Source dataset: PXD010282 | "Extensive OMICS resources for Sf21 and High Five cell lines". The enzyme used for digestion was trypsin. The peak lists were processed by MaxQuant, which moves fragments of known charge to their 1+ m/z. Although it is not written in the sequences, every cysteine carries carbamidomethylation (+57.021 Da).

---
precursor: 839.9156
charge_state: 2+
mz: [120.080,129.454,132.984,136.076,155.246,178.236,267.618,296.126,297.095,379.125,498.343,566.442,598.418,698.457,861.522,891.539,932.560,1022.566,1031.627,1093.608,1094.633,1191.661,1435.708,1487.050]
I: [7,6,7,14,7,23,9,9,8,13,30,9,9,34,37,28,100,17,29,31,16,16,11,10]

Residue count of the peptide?
Its length is 14 residues.

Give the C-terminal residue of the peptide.
Arginine, symbol R.

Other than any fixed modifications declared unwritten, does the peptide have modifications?
The answer is no.

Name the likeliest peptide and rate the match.
GWDECVAYTVPLIR
Confidence: very strong

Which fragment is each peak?
y8 at 932.560, y7 at 861.522, y6 at 698.457, y4 at 498.343, y9 at 1031.627, y10 at 1191.661, imm Y at 136.076

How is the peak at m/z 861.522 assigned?
It is y7 at m/z 861.522: the last 7 residues (YTVPLIR), charge 1+.

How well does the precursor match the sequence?
The mass error is -1.1 ppm, as the calculated m/z is 839.9165.

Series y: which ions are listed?
y4, y6, y7, y8, y9 and y10.